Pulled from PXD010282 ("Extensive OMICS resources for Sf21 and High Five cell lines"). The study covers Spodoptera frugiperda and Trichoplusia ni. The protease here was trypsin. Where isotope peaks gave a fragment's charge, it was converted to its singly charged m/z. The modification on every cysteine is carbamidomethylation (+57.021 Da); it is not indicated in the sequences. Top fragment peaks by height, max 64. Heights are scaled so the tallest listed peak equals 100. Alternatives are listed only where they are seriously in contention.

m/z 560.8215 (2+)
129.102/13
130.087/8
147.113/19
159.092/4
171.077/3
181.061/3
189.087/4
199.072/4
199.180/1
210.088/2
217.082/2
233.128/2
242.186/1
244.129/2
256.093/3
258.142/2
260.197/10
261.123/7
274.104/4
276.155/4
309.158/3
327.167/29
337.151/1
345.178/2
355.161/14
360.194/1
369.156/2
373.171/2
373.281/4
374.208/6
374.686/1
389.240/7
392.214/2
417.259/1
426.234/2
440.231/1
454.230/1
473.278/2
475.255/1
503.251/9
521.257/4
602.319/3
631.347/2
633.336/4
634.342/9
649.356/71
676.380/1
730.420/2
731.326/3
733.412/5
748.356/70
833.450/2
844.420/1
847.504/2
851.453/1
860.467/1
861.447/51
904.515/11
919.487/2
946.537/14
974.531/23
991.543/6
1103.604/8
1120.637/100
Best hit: RIFSEDIIK
P(correct): 0.99
Chemical formula: C51H85N13O15 | Theoretical neutral mass: 1119.6288 Da | Precursor error: -0.3 ppm | Explained intensity: 56% | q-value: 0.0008 | Protein match: DNA-directed RNA polymerase subunit (LOC113496924, A0A7E5VUV6) | Location: 922-930 | Taxon: Trichoplusia ni | Observed mass: 1119.628 Da | Residues the ladder does not order: R1-I2, S4-E5
Fragment annotation: y1+ (147.113), y2+ (260.197), y3+ (373.281), y7+ (851.453), y7++ (426.234), b3+ (417.259), b5+ (633.336), b6+ (748.356), b6++ (374.686), b7+ (861.447), b8+ (974.531), y1-H2O+ (129.102), y1-NH3+ (130.087), y2-H2O+ (242.186), b7-NH3+ (844.420), a7+ (833.450), a8+ (946.537), prec+ (1120.637)